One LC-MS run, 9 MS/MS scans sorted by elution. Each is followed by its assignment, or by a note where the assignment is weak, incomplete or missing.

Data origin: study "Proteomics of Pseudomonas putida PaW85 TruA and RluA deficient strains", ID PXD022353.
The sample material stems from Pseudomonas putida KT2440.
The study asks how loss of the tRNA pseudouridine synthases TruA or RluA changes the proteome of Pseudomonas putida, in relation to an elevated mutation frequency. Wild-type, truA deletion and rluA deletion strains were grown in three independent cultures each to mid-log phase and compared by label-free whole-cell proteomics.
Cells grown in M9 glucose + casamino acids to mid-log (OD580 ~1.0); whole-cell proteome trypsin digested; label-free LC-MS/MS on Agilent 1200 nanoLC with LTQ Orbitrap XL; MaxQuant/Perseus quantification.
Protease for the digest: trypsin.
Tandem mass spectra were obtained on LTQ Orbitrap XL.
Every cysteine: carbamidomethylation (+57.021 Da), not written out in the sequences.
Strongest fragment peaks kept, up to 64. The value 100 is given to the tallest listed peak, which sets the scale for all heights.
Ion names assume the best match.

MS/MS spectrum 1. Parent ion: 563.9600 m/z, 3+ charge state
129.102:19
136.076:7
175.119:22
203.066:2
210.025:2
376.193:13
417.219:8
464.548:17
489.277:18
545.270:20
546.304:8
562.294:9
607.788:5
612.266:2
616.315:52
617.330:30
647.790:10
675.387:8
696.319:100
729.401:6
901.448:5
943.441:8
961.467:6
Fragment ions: 175.12 is y1 +R, 417.22 is y3 +NQ, 545.27 is y4 +Q, 616.32 is y5 +A, 729.40 is y6 +I, 901.45 is y8 +GD, 562.29 is b6, 675.39 is b7 +L, 961.47 is b10 +NGD, 136.08 is imm. Y
Proposed peptide: GYKAAALNGDIAQNQR
Conf.: 99%
PTMs: none | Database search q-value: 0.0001 | Order not shown by the fragments: G1-A6, G9-D10, N14-Q15

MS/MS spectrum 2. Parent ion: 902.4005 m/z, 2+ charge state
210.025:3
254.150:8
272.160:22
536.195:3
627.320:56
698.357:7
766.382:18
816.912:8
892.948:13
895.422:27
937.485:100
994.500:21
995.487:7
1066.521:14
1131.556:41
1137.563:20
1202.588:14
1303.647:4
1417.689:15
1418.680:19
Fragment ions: 627.32 is y7, 698.36 is y8 +A, 937.49 is y11 +PAA, 1066.52 is y12 +E, 1137.56 is y13 +A, 536.20 is b5
Proposed peptide: DSFDAMAEPAAAPPSGGGR
Conf.: 90%
PTMs: none | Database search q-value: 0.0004 | Order not shown by the fragments: D1-A5, P9-A11, P13-R19
Apparently also in the isolation window: GITINTAHVEYNSNIR [z=2] - 272.16 is b3, 766.38 is y6, 895.42 is y7, 994.50 is y8, 1131.56 is y9, 1202.59 is y10

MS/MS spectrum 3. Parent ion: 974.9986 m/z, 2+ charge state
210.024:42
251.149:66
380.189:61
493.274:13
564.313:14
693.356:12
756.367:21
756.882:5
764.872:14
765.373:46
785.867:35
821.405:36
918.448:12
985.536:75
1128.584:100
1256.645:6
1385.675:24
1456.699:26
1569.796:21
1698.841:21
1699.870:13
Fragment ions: 918.45 is y8, 1128.58 is y10 +PI, 1256.65 is y11 +Q, 1385.68 is y12 +E, 1456.70 is y13 +A, 1569.80 is y14 +L, 1698.84 is y15 +E, 251.15 is b2 +LH, 380.19 is b3 +E, 493.27 is b4 +L, 564.31 is b5 +A, 693.36 is b6 +E, 821.41 is b7 +Q
Proposed peptide: LHELAEQPISDEVLEAR
Conf.: 90%
PTMs: none | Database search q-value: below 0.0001 | Order not shown by the fragments: L1-H2, P8-I9, S10-R17

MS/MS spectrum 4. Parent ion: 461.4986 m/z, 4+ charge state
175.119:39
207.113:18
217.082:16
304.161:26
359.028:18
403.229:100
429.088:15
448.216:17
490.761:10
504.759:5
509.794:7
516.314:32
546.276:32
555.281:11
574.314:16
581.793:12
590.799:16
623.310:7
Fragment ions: 175.12 is y1 +R, 304.16 is y2 +E, 403.23 is y3 +V, 516.31 is y4 +I, 217.08 is b2 +TD, 448.22 is b9 2+, 504.76 is b10 2+ +I, 555.28 is b11 2+ +T, 590.80 is b12 2+ +A, 546.28 is b11-H2O 2+, 581.79 is b12-H2O 2+
Proposed peptide: TDLDKGAHGITAFIVER
Conf.: 99%
PTMs: none | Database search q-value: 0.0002 | Order not shown by the fragments: T1-D2, L3-G9

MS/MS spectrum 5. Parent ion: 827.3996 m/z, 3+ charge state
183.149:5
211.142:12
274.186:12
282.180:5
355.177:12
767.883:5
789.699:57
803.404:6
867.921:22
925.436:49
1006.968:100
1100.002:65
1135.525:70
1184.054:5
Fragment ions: 274.19 is y2 +VR, 767.88 is y13 2+, 803.40 is y14 2+ +A, 867.92 is y15 2+ +E, 925.44 is y16 2+ +D, 1006.97 is y17 2+ +Y, 1100.00 is y18 2+ +W, 1135.53 is y19 2+ +A, 1184.05 is y20 2+ +P, 789.70 is y20 3+, 211.14 is b2 +IP, 282.18 is b3 +A, 183.15 is a2, 355.18 is internal-PAW
Proposed peptide: IPAWYDEAGQVYVGRNEEEVR
Conf.: 90%
PTMs: none | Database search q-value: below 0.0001 | Order not shown by the fragments: G9-E19, V20-R21

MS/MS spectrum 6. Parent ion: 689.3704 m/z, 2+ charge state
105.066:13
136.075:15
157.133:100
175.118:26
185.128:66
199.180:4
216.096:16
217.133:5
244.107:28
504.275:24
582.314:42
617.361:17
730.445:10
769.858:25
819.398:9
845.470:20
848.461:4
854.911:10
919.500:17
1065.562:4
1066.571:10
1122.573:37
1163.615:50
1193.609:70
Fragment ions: 175.12 is y1 +R, 504.28 is y4 +TLD, 617.36 is y5 +I, 730.45 is y6 +L, 845.47 is y7 +D, 1065.56 is y9 +GY, 1122.57 is y10 +G, 1193.61 is y11 +A, 185.13 is b2 +AI, 157.13 is a2, 136.08 is imm. Y
Proposed peptide: AIAGGYDLITLDR
Conf.: 99%
PTMs: none | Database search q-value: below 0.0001 | Order not shown by the fragments: A1-I2, G5-Y6, T10-D12

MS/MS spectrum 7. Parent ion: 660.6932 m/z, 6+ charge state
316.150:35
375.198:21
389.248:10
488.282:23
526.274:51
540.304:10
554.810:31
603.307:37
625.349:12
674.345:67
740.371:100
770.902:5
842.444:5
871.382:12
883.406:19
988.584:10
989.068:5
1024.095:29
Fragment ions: 375.20 is y3 +AER, 488.28 is y4 +L, 603.31 is y5 +D, 674.35 is y6 +A, 540.30 is b10 2+, 988.58 is b19 2+, 1024.10 is b20 2+ +A, 316.15 is internal-DVT
Proposed peptide: AHKRPGYVAVTLSLKPTGVAPGDVTDKQLDAVADLAER
Conf.: 60%

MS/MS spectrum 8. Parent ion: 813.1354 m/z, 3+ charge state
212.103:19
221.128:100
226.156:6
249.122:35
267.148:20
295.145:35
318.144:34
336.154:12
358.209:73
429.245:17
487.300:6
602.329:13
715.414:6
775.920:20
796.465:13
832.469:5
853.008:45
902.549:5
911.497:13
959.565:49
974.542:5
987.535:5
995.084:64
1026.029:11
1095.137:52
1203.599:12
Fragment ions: 358.21 is y3 +PNK, 429.25 is y4 +A, 796.47 is y14 2+, 853.01 is y15 2+ +I, 902.55 is y16 2+ +V, 959.57 is y17 2+ +N, 995.08 is y18 2+ +A, 1095.14 is y20 2+ +SI, 249.12 is b2 +TF, 336.15 is b3 +S, 974.54 is b9, 318.14 is b3-H2O, 221.13 is a2, 212.10 is internal-PN
Proposed peptide: TFSIANVIQQVQRPTLVLAPNK
Conf.: 90%
PTMs: none | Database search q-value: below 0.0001 | Order not shown by the fragments: T1-F2, Q10-L18, P20-K22

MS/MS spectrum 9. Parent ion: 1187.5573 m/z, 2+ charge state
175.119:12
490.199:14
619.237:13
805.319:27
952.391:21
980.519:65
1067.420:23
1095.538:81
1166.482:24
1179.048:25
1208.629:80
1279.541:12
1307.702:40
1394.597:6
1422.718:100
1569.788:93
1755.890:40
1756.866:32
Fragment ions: 175.12 is y1 +R, 980.52 is y8, 1095.54 is y9 +D, 1208.63 is y10 +I, 1307.70 is y11 +V, 1422.72 is y12 +D, 1569.79 is y13 +F, 1755.89 is y14 +W, 490.20 is b4, 619.24 is b5 +E, 805.32 is b6 +W, 952.39 is b7 +F, 1067.42 is b8 +D, 1166.48 is b9 +V, 1279.54 is b10 +I, 1394.60 is b11 +D, 1179.05 is prec-NH3 2+
Proposed peptide: MKDDEWFDVIDTNLNSLYR
Conf.: 99%
PTMs: none | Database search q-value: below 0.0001 | Order not shown by the fragments: M1-D4, T12-Y18